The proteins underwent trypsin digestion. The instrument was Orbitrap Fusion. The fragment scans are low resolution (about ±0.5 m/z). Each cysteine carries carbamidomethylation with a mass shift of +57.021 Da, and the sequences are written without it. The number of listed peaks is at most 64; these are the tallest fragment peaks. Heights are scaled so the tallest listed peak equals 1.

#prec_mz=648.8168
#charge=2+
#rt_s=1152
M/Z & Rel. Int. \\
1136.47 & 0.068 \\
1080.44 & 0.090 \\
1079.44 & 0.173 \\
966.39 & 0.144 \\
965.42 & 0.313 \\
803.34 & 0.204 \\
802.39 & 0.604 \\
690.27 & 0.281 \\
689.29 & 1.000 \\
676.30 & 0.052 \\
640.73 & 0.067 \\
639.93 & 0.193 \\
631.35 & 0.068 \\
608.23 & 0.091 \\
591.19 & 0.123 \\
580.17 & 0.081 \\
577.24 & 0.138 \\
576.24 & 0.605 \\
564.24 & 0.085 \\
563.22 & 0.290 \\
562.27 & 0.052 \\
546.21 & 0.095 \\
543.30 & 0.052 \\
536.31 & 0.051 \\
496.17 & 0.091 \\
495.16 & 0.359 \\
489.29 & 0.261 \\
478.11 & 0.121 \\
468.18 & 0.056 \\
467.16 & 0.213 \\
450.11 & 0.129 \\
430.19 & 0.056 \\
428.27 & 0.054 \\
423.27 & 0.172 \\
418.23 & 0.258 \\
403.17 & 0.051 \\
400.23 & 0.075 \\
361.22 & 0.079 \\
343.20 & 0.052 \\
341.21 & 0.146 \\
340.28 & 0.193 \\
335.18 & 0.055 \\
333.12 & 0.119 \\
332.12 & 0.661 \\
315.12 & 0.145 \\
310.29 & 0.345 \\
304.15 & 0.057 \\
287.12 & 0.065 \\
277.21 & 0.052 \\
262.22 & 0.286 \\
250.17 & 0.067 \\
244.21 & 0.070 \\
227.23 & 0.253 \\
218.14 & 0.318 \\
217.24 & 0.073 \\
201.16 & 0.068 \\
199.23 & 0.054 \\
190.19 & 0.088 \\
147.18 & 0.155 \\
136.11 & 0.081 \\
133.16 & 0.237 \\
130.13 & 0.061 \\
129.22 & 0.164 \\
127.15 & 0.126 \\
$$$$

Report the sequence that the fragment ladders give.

Precursor (2+) at m/z 648.8168: neutral mass 1295.619 Da.

y ions: C-terminus first, starting mass water plus a proton (19.018):
y1 147.18: +128.16 = K/Q
y2 262.22: +115.04 = D
y3 361.22: +99.00 = V
y4 418.23: +57.01 = G
y5 489.29: +71.06 = A
y6 576.24: +86.95 = S
y7 689.29: +113.05 = L/I
y8 802.39: +113.10 = L/I
y9 965.42: +163.03 = Y
y10 1079.44: +114.02 = N
y11 1136.47: +57.03 = G
Gap from the last y ion to MH+: 160.16 = C(+57.02)

b ions, from the N-terminus, starting at a proton (1.007):
b2 218.14: +217.13 = perhaps C(+57.02) + G (order unknown)
b3 332.12: +113.98 = N
b4 495.16: +163.04 = Y
b5 608.23: +113.07 = L/I

Match = CGNYILSAGVDK, mass (calc.) = 1295.618 Da. Note that the steps do not separate L from I or K from Q.

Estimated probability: 0.99
Peak identities:
- 147.18: y1
- 262.22: y2
- 361.22: y3
- 418.23: y4
- 489.29: y5
- 576.24: y6
- 689.29: y7
- 802.39: y8
- 965.42: y9
- 1079.44: y10
- 1136.47: y11
- 218.14: b2
- 332.12: b3
- 495.16: b4
- 608.23: b5
- 129.22: y1-H2O
- 244.21: y2-H2O
- 343.20: y3-H2O
- 400.23: y4-H2O
- 315.12: b3-NH3
- 478.11: b4-NH3
- 591.19: b5-NH3
- 133.16: a1
- 190.19: a2
- 304.15: a3
- 467.16: a4
- 580.17: a5
- 639.93: precursor-H2O++
- 136.11: Y immonium
- 496.17: b4 13C
- 577.24: y6 13C
- 690.27: y7 13C
- 803.34: y8 13C
- 966.39: y9 13C
- 1080.44: y10 13C